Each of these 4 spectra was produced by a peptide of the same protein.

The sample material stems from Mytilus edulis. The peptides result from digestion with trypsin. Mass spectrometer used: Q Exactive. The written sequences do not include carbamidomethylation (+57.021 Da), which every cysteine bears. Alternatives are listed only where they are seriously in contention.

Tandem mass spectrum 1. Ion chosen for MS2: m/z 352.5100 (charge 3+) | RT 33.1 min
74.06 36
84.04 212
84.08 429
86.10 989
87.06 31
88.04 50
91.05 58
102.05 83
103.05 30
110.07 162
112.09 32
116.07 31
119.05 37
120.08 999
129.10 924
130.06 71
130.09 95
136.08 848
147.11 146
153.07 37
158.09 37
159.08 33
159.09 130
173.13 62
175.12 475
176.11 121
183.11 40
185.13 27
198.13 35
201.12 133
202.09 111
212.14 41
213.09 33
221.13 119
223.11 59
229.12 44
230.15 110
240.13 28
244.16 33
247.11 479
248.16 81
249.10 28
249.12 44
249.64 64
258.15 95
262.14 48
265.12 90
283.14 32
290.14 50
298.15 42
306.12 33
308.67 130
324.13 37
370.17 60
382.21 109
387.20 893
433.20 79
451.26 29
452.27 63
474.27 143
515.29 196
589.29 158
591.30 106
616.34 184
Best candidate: EYFTKPDR
Confidence: 0.99
Peak labels: 175.12 = y1+ +R, 290.14 = y2+ +D, 387.20 = y3+ +P, 515.29 = y4+ +K, 258.15 = y4++, 616.34 = y5+ +T, 308.67 = y5++, 382.21 = y6++ +F, 158.09 = y1-NH3+, 370.17 = y3-NH3+, 249.64 = y4-NH3++, 102.05 = a1+, 265.12 = a2+, 212.14 = int TK-H2O, 213.09 = int PD, 221.13 = int FT-CO, 230.15 = int TK, 249.12 = int FT, 74.06 = T immonium, 84.04 = E-H2O immonium, 84.08 = K-NH3 immonium, 88.04 = D immonium, 112.09 = R-NH3 immonium, 120.08 = F immonium, 136.08 = Y immonium

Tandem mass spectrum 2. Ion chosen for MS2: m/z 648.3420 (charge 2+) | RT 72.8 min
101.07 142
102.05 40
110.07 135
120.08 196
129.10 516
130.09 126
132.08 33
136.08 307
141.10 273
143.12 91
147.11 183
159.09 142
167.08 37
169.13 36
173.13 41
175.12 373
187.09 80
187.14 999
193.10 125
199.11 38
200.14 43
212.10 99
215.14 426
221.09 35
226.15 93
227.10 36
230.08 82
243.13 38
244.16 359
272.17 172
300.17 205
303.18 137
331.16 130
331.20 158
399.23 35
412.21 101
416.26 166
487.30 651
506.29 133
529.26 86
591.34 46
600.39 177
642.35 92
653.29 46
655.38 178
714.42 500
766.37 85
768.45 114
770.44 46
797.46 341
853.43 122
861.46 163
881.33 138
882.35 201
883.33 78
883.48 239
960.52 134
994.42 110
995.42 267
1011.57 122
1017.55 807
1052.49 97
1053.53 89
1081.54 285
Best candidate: TLGYM(ox)NIALQR
Confidence: 0.99
Peak labels: 175.12 = y1+ +R, 303.18 = y2+ +Q, 416.26 = y3+ +L, 487.30 = y4+ +A, 600.39 = y5+ +I, 714.42 = y6+ +N, 861.46 = y7+ +M(ox), 1081.54 = y9+ +GY, 215.14 = b2+ +TL, 399.23 = y3-NH3+, 797.46 = y7-CH4SO+, 960.52 = y8-CH4SO+, 1017.55 = y9-CH4SO+, 187.14 = a2+, 244.16 = a3+, 101.07 = Q immonium, 136.08 = Y immonium

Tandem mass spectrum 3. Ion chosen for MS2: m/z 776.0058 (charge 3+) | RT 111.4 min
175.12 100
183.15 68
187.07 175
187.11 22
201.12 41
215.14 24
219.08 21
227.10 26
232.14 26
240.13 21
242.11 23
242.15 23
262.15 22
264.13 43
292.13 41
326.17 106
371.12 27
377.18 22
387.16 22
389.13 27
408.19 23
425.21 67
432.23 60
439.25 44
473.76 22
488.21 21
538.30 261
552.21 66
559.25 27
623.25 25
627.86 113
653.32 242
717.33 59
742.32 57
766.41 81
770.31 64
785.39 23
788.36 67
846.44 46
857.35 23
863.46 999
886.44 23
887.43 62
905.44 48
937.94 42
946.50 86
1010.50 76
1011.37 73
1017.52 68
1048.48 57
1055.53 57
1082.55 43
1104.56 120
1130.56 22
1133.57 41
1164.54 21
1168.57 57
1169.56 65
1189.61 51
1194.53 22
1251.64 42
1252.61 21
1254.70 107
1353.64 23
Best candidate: GESDPGSYM(ox)AFSAM(ox)PLDIYSR
Confidence: 0.99
Peak labels: 175.12 = y1+ +R, 262.15 = y2+ +S, 425.21 = y3+ +Y, 538.30 = y4+ +I, 653.32 = y5+ +D, 766.41 = y6+ +L, 863.46 = y7+ +P, 432.23 = y7++, 1010.50 = y8+ +M(ox), 1168.57 = y10+ +SA, 187.07 = b2+ +GE, 389.13 = b4+ +SD, 1011.37 = b10+, 408.19 = y3-NH3+, 846.44 = y7-NH3+, 946.50 = y8-CH4SO+, 1104.56 = y10-CH4SO+, 1251.64 = y11-CH4SO+, 371.12 = b4-H2O+, 219.08 = int M(ox)A, 242.11 = int PGS, 326.17 = int PLD, 377.18 = int AFSA, 439.25 = int PLDI, 552.21 = int PGSYM(ox), 623.25 = int PGSYM(ox)A

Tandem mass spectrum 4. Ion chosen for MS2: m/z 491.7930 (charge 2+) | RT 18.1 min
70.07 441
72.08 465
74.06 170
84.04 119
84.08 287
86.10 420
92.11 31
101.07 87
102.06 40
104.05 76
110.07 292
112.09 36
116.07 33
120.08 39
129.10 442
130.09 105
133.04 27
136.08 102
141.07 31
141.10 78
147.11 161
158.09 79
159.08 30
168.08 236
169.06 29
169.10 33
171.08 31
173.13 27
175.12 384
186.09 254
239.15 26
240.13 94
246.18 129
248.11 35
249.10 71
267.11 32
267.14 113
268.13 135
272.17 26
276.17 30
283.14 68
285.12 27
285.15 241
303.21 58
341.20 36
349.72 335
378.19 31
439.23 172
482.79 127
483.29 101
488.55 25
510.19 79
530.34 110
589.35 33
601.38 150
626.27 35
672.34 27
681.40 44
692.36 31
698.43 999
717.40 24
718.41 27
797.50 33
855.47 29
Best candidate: QGVPANLKR
Confidence: 0.99
Peak labels: 175.12 = y1+ +R, 303.21 = y2+ +K, 530.34 = y4+ +NL, 601.38 = y5+ +A, 698.43 = y6+ +P, 349.72 = y6++, 797.50 = y7+ +V, 186.09 = b2+ +QG, 285.15 = b3+ +V, 681.40 = y6-NH3+, 341.20 = y6-NH3++, 168.08 = b2-H2O+, 169.06 = b2-NH3+, 267.14 = b3-H2O+, 268.13 = b3-NH3+, 101.07 = a1+, 158.09 = a2+, 482.79 = prec-H2O++, 483.29 = prec-NH3++, 141.10 = int PA-CO, 169.10 = int PA, 283.14 = int PAN, 70.07 = P immonium, 72.08 = V immonium, 84.04 = Q-NH3 immonium, 84.08 = K-NH3 immonium, 86.10 = L/I immonium, 112.09 = R-NH3 immonium

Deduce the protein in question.
CD109 (MEDL_2887, A0A8S3PUP2).